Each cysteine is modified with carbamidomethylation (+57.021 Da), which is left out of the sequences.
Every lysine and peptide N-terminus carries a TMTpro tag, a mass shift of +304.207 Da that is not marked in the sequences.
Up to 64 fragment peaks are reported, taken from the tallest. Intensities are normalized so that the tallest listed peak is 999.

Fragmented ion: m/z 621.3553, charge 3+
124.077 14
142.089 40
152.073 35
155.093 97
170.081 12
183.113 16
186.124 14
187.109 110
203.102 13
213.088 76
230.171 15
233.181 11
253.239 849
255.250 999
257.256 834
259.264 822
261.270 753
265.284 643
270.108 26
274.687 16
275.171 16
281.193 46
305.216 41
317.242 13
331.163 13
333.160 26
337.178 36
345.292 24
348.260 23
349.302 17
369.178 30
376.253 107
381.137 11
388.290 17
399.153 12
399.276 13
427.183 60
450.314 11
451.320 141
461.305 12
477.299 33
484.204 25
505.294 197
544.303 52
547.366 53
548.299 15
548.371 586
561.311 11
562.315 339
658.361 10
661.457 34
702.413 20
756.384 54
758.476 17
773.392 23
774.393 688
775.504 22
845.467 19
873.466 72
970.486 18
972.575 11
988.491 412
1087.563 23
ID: AEGPDVDVNLPK
Match probability: 99%
Calculated mass: 1861.0442 Da; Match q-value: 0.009; Measured neutral mass: 1861.044 Da; Residues whose order the peaks leave open: P4-D5
Ions assigned:
124.077 14 unassigned
142.089 40 unassigned
152.073 35 unassigned
155.093 97 unassigned
170.081 12 unassigned
183.113 16 unassigned
186.124 14 unassigned
187.109 110 unassigned
203.102 13 unassigned
213.088 76 unassigned
230.171 15 unassigned
233.181 11 unassigned
253.239 849 unassigned
255.250 999 unassigned
257.256 834 unassigned
259.264 822 unassigned
261.270 753 unassigned
265.284 643 unassigned
270.108 26 int(GPD)
274.687 16 y2 2+
275.171 16 unassigned
281.193 46 unassigned
305.216 41 tag ion
317.242 13 unassigned
331.163 13 unassigned
333.160 26 unassigned
337.178 36 unassigned
345.292 24 unassigned
348.260 23 a1
349.302 17 unassigned
369.178 30 int(GPDV)
376.253 107 b1
381.137 11 unassigned
388.290 17 unassigned
399.153 12 int(EGPD)
399.276 13 unassigned
427.183 60 int(PDVD)
450.314 11 unassigned
451.320 141 y1
461.305 12 unassigned
477.299 33 a2
484.204 25 unassigned
505.294 197 b2
544.303 52 b3-H2O
547.366 53 unassigned
548.299 15 unassigned
548.371 586 y2
561.311 11 unassigned
562.315 339 b3
658.361 10 unassigned
661.457 34 y3
702.413 20 unassigned
756.384 54 b5-H2O
758.476 17 y4-NH3
773.392 23 unassigned
774.393 688 b5
775.504 22 y4
845.467 19 a6
873.466 72 b6
970.486 18 b7-H2O
972.575 11 y6-NH3
988.491 412 b7
1087.563 23 b8

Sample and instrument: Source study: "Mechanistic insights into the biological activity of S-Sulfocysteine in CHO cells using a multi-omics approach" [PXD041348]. The sample analysed here came from Cricetulus griseus. Sample conditions: run type: fraction series; strain: CHO-K1 GS; material: cells; extract: tryptic peptides, high pH reversed-phase fraction; fraction: fraction 2. Digest: trypsin. MS instrument: timsTOF Pro.